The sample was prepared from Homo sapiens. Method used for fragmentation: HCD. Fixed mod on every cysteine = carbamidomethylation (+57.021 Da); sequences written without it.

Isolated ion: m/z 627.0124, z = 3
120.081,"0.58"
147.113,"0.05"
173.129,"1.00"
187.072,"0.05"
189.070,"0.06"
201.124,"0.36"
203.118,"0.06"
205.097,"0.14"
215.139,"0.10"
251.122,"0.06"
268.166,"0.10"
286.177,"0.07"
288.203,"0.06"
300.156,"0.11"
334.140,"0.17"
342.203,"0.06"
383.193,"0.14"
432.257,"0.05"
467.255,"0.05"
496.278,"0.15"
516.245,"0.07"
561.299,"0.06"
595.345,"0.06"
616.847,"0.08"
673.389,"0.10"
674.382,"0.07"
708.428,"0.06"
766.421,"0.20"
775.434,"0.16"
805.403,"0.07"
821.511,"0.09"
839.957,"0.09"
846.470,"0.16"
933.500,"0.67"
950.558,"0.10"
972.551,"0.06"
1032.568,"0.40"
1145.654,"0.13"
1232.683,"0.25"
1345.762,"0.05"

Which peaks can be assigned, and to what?
120.081 -> immonium F, 147.113 -> y(1), 173.129 -> a(2), 187.072 -> int. GE, 201.124 -> b(2), 205.097 -> int. FG, 215.139 -> int. TL, 268.166 -> int. ATL-18, 286.177 -> int. ATL, 300.156 -> int. GEL, 334.140 -> int. FGE, 432.257 -> y(3), 467.255 -> y(8)^2+, 516.245 -> b(5)-18, 561.299 -> y(4), 616.847 -> y(11)^2+, 673.389 -> y(12)^2+, 674.382 -> y(5), 766.421 -> y(14)^2+, 775.434 -> y(6), 839.957 -> y(15)^2+, 846.470 -> y(7), 933.500 -> y(8), 1032.568 -> y(9), 1145.654 -> y(10), 1232.683 -> y(11), 1345.762 -> y(12)

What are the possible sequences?
SLFGELSLVSATLEERK
Confidence: very strong

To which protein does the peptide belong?
Biliverdin reductase A (BLVRA, P53004), residues 178 to 194.

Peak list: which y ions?
y1, y3, y4, y5, y6, y7, y8, y9, y10, y11, y12, y14 and y15.